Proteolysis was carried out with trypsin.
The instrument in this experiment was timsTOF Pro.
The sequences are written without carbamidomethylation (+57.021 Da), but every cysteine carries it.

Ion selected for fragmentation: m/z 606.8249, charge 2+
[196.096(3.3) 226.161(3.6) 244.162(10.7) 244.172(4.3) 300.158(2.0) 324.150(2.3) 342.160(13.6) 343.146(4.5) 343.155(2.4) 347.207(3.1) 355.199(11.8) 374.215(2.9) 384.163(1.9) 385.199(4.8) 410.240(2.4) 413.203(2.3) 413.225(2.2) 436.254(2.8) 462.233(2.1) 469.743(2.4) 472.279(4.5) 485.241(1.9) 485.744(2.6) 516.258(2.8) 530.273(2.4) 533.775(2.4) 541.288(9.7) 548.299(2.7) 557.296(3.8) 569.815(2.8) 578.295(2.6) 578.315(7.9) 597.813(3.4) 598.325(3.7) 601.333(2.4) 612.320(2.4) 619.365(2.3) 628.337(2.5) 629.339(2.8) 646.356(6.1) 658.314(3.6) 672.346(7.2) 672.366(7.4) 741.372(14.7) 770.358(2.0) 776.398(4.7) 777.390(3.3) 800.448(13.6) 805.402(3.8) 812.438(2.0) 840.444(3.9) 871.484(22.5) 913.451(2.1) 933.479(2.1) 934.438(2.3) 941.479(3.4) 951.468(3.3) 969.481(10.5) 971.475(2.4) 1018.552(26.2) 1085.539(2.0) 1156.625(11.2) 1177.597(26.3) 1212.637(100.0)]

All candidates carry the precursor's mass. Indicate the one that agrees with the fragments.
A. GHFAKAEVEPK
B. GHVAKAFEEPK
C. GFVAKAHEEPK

GHFAKAEVEPK (A). The b and y ion matches total 16 for A, 7 for B and 6 for C.

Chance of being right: 99%
Peak identities:
- 244.162: y(2)
- 300.158: internal AEV
- 324.150: b(3)-H2O
- 342.160: b(3)
- 347.207: internal FAK
- 355.199: y(3)-H2O
- 436.254: y(8)^2+
- 472.279: y(4)
- 485.241: b(9)^2+
- 533.775: b(10)^2+
- 541.288: b(5)
- 578.315: y(10)^2+
- 597.813: p-H2O^2+
- 612.320: b(6)
- 672.366: y(6)
- 741.372: b(7)
- 800.448: y(7)
- 840.444: b(8)
- 871.484: y(8)
- 951.468: b(9)-H2O
- 969.481: b(9)
- 1018.552: y(9)
- 1212.637: p